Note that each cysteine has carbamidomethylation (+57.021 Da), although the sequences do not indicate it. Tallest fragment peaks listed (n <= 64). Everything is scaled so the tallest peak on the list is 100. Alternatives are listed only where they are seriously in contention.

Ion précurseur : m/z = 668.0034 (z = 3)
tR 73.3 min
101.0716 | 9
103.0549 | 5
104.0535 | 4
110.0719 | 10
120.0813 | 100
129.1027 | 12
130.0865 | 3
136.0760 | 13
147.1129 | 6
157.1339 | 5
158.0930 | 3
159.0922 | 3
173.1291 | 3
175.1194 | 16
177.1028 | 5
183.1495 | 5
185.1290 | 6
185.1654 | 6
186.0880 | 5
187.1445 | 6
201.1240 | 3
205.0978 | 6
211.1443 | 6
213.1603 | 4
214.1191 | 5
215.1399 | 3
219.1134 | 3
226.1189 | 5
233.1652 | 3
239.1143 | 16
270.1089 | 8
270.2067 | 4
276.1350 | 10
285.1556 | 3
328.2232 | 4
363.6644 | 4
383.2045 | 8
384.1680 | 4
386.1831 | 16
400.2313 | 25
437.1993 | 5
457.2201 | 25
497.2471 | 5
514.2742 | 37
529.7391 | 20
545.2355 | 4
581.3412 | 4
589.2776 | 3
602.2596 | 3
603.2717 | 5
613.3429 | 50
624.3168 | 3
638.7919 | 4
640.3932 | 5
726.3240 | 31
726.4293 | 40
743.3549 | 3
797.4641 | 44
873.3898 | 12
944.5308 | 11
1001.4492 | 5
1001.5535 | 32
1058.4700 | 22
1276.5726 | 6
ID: THFAPGDFQGFALVNPQR - 99%
Calculated mass: 2000.9857 Da
Precursor error: +1.3 ppm
Source protein: Basement membrane-specific heparan sulfate proteoglycan core protein (HSPG2, P98160)
Location: 1346-1363
Measured neutral mass: 2000.988 Da
Annotation:
y1 175.1194
y3 400.2313
y4 514.2742
y5 613.3429
y6 726.4293
y7 797.4641
y8 944.5308
y9 1001.5535
b2 239.1143
b3 386.1831
b4 457.2201
b7 726.3240
b7++ 363.6644
b8 873.3898
b8++ 437.1993
b9 1001.4492
b10 1058.4700
b10++ 529.7391
b11++ 603.2717
b12 1276.5726
b12++ 638.7919
y1-NH3 158.0930
y3-NH3 383.2045
y4-NH3 497.2471
int. AL-CO 157.1339
int. GF-CO 177.1028
int. AL 185.1290
int. LV-CO 185.1654
int. QG 186.0880
int. GF 205.0978
int. LV 213.1603
int. VN 214.1191
int. FA 219.1134
int. PQ 226.1189
int. PGD 270.1089
int. FQ 276.1350
int. PGDFQ 545.2355
int. PGDFQG 602.2596
imm(Q) 101.0716
imm(H) 110.0719
imm(F) 120.0813

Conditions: The sample comes from Homo sapiens. Sample conditions: material: kidney tissue; method: LC-MS/MS, Q Exactive HF. Fragmentation | HCD.